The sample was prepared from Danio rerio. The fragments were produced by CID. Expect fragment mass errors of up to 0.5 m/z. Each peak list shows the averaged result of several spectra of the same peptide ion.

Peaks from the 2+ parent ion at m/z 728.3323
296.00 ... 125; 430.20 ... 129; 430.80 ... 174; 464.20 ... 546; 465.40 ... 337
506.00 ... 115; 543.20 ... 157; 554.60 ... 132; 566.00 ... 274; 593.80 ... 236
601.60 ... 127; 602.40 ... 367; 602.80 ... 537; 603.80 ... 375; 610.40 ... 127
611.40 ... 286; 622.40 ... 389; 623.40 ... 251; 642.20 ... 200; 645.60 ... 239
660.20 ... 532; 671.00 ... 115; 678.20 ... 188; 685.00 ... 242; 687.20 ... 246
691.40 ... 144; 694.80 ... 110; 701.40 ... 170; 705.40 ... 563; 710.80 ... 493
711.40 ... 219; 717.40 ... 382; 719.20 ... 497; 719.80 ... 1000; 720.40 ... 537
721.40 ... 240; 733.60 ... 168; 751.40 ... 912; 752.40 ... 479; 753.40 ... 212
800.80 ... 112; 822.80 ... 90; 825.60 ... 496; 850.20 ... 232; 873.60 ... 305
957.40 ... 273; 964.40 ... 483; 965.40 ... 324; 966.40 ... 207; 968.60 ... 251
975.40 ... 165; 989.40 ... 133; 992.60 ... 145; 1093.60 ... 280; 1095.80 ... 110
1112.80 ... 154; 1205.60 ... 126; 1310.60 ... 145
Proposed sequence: FSQENVEGTWMK - 0.99
Bonds covered: 6 of 11; Order not fixed by the main ion series: F1-S2, N5-V6, G8-T9, W10-K12
Fragment ions: [(464.20, "y3"), (611.40, "y10 2+"), (622.40, "y5"), (705.40, "b6"), (719.80, "precursor-H2O 2+"), (751.40, "y6"), (752.40, "y6 M+1"), (964.40, "y8"), (965.40, "y8 M+1"), (975.40, "b9-NH3"), (992.60, "b9"), (1093.60, "y9")]